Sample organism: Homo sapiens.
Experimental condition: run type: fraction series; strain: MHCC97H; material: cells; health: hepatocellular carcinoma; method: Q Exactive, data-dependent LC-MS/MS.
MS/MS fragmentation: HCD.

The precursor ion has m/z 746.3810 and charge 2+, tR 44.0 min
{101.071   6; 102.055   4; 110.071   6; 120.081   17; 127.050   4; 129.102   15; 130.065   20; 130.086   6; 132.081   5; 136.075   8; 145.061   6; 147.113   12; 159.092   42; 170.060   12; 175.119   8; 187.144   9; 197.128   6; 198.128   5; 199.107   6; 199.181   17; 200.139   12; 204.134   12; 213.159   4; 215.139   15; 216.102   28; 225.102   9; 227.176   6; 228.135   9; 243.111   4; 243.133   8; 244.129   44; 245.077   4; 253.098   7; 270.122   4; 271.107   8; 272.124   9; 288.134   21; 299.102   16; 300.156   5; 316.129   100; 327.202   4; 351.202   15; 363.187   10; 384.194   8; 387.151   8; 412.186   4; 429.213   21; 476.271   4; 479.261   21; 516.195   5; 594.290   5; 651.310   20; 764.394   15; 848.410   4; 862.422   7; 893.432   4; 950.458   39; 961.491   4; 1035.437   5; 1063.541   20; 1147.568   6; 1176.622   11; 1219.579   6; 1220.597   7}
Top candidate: WEIIGELGDGAFGK (0.99)
Modified residues: none; Monoisotopic mass: 1490.7405 Da; Explained intensity: 57%; Bonds covered: 11 of 13; Source protein: STE20-like serine/threonine-protein kinase (SLK, Q9H2G2); Precursor neutral mass: 1490.747 Da; Stretches of unproven order: W1-E2, G10-A11
Matched peaks: 102.055 (imm E), 120.081 (imm F), 129.102 (y1-18), 130.086 (y1-17), 147.113 (y1), 159.092 (imm W), 199.181 (int II-28), 204.134 (y2), 215.139 (int EI-28), 227.176 (int II), 243.133 (int EI), 288.134 (a2), 300.156 (int IGE), 316.129 (b2), 351.202 (y3), 429.213 (b3), 479.261 (y5), 594.290 (y6), 651.310 (y7), 764.394 (y8), 893.432 (y9), 950.458 (y10), 1063.541 (y11), 1176.622 (y12)